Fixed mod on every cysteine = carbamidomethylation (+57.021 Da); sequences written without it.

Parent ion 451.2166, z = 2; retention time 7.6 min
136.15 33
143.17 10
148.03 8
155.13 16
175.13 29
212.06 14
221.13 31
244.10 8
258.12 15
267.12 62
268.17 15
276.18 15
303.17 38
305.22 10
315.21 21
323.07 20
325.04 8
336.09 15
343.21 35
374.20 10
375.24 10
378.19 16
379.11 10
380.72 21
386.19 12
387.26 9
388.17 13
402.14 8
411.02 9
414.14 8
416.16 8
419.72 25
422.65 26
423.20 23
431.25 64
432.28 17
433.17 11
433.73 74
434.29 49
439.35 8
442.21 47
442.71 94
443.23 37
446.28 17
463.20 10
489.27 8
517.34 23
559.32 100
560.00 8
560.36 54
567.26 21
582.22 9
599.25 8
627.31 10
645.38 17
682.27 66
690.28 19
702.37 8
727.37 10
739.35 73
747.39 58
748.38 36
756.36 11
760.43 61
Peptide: GPGMQQQR [99%]
Modified residues: none | Precursor mass error: -5.5 ppm | Matched intensity: 32% | Bond coverage: 6 of 7 | Organism: Prymnesium parvum | Precursor neutral mass: 900.419 Da | Order not fixed by the main ion series: G1-P2
Fragment ions:
136.15 33 unassigned
143.17 10 unassigned
148.03 8 unassigned
155.13 16 b2
175.13 29 y1
212.06 14 b3
221.13 31 unassigned
244.10 8 unassigned
258.12 15 unassigned
267.12 62 unassigned
268.17 15 unassigned
276.18 15 unassigned
303.17 38 y2
305.22 10 unassigned
315.21 21 a4
323.07 20 unassigned
325.04 8 unassigned
336.09 15 unassigned
343.21 35 b4
374.20 10 y6²⁺
375.24 10 unassigned
378.19 16 unassigned
379.11 10 unassigned
380.72 21 unassigned
386.19 12 unassigned
387.26 9 unassigned
388.17 13 unassigned
402.14 8 unassigned
411.02 9 unassigned
414.14 8 unassigned
416.16 8 unassigned
419.72 25 unassigned
422.65 26 unassigned
423.20 23 unassigned
431.25 64 y3
432.28 17 y3 iso1
433.17 11 unassigned
433.73 74 unassigned
434.29 49 unassigned
439.35 8 unassigned
442.21 47 precursor-H2O²⁺
442.71 94 unassigned
443.23 37 unassigned
446.28 17 unassigned
463.20 10 unassigned
489.27 8 unassigned
517.34 23 unassigned
559.32 100 y4
560.00 8 unassigned
560.36 54 unassigned
567.26 21 unassigned
582.22 9 b6-NH3
599.25 8 b6
627.31 10 unassigned
645.38 17 unassigned
682.27 66 unassigned
690.28 19 y5
702.37 8 unassigned
727.37 10 b7
739.35 73 unassigned
747.39 58 y6
748.38 36 y6 iso1
756.36 11 unassigned
760.43 61 unassigned

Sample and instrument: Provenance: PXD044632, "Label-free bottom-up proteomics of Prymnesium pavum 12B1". Taxonomy: Prymnesium parvum. Recorded for this sample: strain: 12B1; material: lyophilized cell pellet; extract: tryptic peptides (urea/SDS lysate). Digested with trypsin. Acquisition details: instrument Orbitrap Fusion, fragmentation CID. Low-resolution MS/MS; allow 0.5 m/z on fragment masses.